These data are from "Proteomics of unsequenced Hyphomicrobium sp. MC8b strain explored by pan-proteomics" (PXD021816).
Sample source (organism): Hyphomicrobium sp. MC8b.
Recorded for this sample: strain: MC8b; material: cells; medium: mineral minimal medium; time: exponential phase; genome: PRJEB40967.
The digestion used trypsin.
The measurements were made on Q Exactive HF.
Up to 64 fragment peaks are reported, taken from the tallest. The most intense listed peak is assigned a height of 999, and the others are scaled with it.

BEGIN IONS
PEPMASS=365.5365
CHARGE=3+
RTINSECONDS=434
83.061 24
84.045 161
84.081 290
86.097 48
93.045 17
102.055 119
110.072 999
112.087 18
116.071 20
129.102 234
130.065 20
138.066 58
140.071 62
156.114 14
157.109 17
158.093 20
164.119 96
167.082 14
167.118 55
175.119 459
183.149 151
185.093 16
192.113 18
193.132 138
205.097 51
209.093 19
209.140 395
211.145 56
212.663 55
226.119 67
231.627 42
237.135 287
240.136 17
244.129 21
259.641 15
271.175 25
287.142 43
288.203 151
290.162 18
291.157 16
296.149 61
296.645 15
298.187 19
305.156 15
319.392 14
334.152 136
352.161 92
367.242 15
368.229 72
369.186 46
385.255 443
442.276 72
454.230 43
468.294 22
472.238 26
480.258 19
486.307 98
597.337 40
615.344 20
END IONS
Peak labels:
175.119 → y1
288.203 → y2
385.255 → y3
193.132 → y3²⁺
486.307 → y4
615.344 → y5
237.135 → b2
352.161 → b3
480.258 → b4
305.156 → b5²⁺
157.109 → y1-H2O
158.093 → y1-NH3
271.175 → y2-NH3
367.242 → y3-H2O
368.229 → y3-NH3
468.294 → y4-H2O
597.337 → y5-H2O
334.152 → b3-H2O
231.627 → b4-H2O²⁺
296.149 → b5-H2O²⁺
296.645 → b5-NH3²⁺
209.140 → a2
183.149 → internal PI-CO
211.145 → internal PI
244.129 → internal DK
472.238 → internal VDKE
84.045 → imm E-H2O
84.081 → imm K-NH3
86.097 → imm L/I
102.055 → imm E
110.072 → imm H
112.087 → imm R-NH3
Best candidate: HVDKETPIR [secure, 99%]
PTMs: none
Explained intensity: 80%
Backbone bonds with an ion: 7 of 8
Neutral mass: 1093.588 Da
Order not fixed by the main ion series: H1-V2